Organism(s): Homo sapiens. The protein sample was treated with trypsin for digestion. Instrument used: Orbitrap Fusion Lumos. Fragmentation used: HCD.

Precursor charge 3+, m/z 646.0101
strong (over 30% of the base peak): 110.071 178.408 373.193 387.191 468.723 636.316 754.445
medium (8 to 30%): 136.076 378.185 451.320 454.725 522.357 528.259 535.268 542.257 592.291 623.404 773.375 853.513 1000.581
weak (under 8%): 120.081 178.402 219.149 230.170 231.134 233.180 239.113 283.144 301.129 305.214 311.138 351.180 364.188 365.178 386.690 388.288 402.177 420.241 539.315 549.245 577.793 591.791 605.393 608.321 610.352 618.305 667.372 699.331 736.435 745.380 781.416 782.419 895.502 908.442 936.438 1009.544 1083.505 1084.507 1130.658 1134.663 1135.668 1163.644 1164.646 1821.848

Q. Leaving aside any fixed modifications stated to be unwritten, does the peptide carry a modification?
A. Yes, specifically a TMTpro tag on the N-terminus and a TMTpro tag on K11.

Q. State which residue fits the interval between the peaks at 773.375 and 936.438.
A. Difference 163.063, in line with tyrosine (Y) (residue mass 163.063).

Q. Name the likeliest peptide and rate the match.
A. [TMTpro]-DDTHYFVMTAK[TMTpro] (confident, 99%)

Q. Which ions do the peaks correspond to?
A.
b4++	387.191
b5++	468.723
b3	636.316
immonium H	110.071
y4	754.445
y3	623.404
b6++	542.257
y1	451.320
b2	535.268
y2	522.357
b4	773.375
immonium Y	136.076
y5	853.513
b4-H2O++	378.185
y6	1000.581
b3-H2O	618.305
int(YF-CO)	283.144
b7++	591.791
a4	745.380
int(TH)	239.113
b1	420.241
whole tag	305.214
b5	936.438
int(THY)	402.177
immonium F	120.081
int(YF)	311.138
a3	608.321
y4-H2O	736.435
y7 13C	1164.646
y7	1163.644
a5	908.442
b6 13C	1084.507
int(HY)	301.129
b6	1083.505
y3-H2O	605.393
int(THYF)	549.245

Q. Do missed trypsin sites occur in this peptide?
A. Count: 0.

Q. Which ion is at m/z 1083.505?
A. Peak m/z 1083.505 -> b6: the first 6 residues (DDTHYF), charge 1+.

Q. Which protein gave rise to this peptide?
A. [F-actin]-monooxygenase MICAL3 (MICAL3, Q7RTP6), residues 294 to 304; the same sequence is also encoded elsewhere (other genes: 1).